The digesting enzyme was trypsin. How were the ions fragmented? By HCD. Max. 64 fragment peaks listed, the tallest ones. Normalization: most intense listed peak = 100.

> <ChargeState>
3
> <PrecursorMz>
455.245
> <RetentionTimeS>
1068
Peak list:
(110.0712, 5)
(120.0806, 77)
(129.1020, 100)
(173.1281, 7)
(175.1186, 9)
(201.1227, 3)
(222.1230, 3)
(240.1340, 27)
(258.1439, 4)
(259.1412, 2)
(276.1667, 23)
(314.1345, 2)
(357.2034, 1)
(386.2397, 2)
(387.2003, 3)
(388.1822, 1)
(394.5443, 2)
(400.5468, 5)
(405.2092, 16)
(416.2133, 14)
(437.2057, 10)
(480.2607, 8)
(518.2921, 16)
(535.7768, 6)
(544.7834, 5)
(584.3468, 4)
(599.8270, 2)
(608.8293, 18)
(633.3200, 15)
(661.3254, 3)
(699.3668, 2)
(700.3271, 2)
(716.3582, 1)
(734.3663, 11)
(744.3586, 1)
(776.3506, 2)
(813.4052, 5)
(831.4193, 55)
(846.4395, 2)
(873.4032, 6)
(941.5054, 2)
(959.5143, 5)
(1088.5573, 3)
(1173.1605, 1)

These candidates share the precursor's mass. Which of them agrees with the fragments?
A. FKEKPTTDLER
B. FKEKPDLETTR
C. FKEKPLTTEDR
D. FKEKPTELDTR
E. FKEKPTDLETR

Pick E, FKEKPTDLETR.

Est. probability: 99%
Fragment assignments: y1 = 175.1186 | y4 = 518.2921 | y5 = 633.3200 | y6 = 734.3663 | y7 = 831.4193 | y7++ = 416.2133 | y10++ = 608.8293 | b2 = 276.1667 | b3 = 405.2092 | b7 = 846.4395 | b8 = 959.5143 | b8++ = 480.2607 | b9 = 1088.5573 | b9++ = 544.7834 | y6-H2O = 716.3582 | y7-H2O = 813.4052 | y10-H2O++ = 599.8270 | b2-NH3 = 259.1412 | b3-H2O = 387.2003 | b3-NH3 = 388.1822 | b6-H2O++ = 357.2034 | b8-H2O = 941.5054 | b9-H2O++ = 535.7768 | KE-H2O internal = 240.1340 | KE internal = 258.1439 | PTD internal = 314.1345 | KEK internal = 386.2397 | imm(F) = 120.0806